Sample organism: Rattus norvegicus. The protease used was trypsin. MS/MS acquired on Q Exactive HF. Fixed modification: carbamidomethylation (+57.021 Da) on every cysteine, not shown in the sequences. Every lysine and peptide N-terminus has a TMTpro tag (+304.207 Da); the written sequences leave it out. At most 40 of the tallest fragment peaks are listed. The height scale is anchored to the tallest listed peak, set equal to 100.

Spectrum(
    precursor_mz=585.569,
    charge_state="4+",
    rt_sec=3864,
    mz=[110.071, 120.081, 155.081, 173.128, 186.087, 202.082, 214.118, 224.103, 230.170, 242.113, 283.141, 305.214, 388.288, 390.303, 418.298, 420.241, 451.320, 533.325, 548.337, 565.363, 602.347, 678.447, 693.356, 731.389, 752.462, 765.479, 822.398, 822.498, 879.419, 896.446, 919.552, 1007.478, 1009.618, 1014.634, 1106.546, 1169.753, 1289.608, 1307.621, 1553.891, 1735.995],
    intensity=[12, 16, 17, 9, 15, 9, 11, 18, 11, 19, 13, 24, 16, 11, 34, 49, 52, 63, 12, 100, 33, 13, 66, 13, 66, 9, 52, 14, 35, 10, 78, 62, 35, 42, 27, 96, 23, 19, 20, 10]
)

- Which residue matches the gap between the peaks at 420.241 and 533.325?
  Measured gap 113.084 versus residue mass 113.084: a match to leucine or isoleucine (L/I).

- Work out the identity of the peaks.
  565.363	y2
919.552	y6
693.356	b3
533.325	b2
1007.478	b6
451.320	y1
822.398	b4
420.241	b1
1014.634	y7-H2O
879.419	b5
1106.546	b7
305.214	cleaved tag
1289.608	b9-H2O
242.113	internal PGS
1307.621	b9
224.103	internal PGS-H2O
155.081	internal PG
186.087	internal GQ
822.498	y5
678.447	y3
548.337	y2-NH3
214.118	internal VN
202.082	internal NS
765.479	y4

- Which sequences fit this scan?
  DICEGQVNSLPGSINK
Conf.: very strong

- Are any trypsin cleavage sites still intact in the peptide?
  None were missed.

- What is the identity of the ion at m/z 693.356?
  The signal at m/z 693.356 corresponds to b3, namely the first 3 residues (DIC), charge 1+.

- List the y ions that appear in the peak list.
  y1, y2, y3, y4, y5 and y6.

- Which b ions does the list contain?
  b1, b2, b3, b4, b5, b6, b7 and b9.